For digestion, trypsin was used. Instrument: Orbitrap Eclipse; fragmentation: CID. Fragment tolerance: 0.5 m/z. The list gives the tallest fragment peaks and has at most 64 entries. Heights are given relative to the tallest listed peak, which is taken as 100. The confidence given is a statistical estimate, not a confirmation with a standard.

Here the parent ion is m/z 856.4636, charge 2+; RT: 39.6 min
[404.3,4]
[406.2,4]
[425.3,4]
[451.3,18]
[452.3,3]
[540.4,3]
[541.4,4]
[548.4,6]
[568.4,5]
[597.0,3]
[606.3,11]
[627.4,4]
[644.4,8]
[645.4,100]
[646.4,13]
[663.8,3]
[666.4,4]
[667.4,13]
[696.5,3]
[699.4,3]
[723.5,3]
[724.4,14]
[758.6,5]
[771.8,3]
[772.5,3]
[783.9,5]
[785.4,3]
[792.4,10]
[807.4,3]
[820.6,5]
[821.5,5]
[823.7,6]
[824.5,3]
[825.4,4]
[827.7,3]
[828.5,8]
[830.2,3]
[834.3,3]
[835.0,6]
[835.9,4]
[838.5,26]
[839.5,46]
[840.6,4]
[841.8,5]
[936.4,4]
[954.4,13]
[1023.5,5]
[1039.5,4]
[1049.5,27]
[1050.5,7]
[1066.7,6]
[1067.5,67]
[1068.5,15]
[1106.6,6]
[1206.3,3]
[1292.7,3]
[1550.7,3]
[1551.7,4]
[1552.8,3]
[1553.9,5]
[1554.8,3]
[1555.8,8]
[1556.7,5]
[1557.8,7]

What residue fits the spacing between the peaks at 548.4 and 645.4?
The match is proline (P): gap 97.0, residue mass 97.1.

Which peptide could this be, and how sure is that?
[+304.2071]-DADSC[+57.0215]TIPPK[+304.2071], 99%

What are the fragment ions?
451.3,y1+
548.4,y2+
645.4,y3+
758.6,y4+
1106.6,y7+
1292.7,y9+
606.3,b3+
954.4,b6+
1067.5,b7+
627.4,y3-H2O+
936.4,b6-H2O+
1049.5,b7-H2O+
1039.5,a7+
452.3,y1+ isotope
646.4,y3+ isotope
1050.5,b7-H2O+ isotope
1068.5,b7+ isotope